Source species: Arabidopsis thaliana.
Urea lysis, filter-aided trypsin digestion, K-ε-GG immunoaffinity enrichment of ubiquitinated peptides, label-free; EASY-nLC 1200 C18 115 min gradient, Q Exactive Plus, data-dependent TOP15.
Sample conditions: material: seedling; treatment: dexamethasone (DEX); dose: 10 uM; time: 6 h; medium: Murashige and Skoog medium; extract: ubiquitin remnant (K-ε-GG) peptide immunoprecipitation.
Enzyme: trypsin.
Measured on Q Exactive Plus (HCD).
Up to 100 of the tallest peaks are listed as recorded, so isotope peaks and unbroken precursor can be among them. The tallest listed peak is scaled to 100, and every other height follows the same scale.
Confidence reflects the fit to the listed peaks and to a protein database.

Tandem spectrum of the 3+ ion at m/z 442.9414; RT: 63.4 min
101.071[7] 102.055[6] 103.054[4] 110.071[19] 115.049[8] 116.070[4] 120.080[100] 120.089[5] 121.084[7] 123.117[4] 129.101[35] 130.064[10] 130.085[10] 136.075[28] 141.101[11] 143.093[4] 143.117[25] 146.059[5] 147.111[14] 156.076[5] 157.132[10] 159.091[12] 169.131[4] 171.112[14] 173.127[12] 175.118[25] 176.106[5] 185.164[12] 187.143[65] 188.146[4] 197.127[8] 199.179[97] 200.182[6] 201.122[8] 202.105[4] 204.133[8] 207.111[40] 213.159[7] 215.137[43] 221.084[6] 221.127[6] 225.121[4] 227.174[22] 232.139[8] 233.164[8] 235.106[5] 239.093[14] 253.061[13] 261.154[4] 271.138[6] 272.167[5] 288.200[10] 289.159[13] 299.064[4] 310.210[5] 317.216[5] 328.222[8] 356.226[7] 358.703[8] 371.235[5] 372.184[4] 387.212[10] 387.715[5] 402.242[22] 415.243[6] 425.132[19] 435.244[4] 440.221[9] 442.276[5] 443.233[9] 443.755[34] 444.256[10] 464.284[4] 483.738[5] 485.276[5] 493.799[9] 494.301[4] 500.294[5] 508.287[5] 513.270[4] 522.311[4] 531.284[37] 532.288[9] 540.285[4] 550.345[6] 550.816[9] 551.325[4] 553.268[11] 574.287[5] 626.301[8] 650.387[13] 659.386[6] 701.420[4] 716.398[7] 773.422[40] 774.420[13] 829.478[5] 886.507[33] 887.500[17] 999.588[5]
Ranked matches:
1) LITLIK[+114.0429]ELNR (prob. 0.99)
Explained intensity: 30%
Backbone bonds with an ion: 8 of 9
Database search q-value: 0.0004
Explained peaks: 199.179 (a2), 773.422 (y5), 531.284 (y4), 886.507 (y6), 175.118 (y1), 402.242 (y3), 227.174 (b2), 289.159 (y2), 774.420 (y5 M+1), 387.212 (y5²⁺), 550.816 (y8²⁺), 532.288 (y4 M+1), 328.222 (b3), 102.055 (imm E), 200.182 (a2 M+1), 310.210 (b3-H2O), 999.588 (y7), 387.715 (y5²⁺ M+1), 500.294 (y7²⁺), 435.244 (y6-NH3²⁺), 513.270 (y4-H2O)